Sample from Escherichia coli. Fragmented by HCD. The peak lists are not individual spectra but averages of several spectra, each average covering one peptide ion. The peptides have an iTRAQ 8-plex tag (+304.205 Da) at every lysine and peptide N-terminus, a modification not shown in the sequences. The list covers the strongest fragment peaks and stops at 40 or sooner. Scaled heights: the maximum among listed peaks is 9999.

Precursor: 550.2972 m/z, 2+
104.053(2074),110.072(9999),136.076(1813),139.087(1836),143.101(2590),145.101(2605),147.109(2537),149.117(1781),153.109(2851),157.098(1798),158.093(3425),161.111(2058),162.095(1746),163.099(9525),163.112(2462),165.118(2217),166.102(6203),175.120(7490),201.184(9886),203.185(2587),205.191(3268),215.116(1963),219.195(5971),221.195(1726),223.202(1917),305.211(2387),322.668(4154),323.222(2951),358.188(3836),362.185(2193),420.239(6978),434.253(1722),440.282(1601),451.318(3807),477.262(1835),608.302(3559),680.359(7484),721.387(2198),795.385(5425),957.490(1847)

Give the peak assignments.
104.053 is imm. M, 158.093 is y1-NH3+, 175.120 is y1+, 215.116 is y2-NH3+, 305.211 is intact tag, 362.185 is y3-NH3+, 420.239 is b1+, 477.262 is b2+, 608.302 is b3+, 680.359 is y6+, 721.387 is b4+

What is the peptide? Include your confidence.
DGMLFGR
Conf.: secure, 99%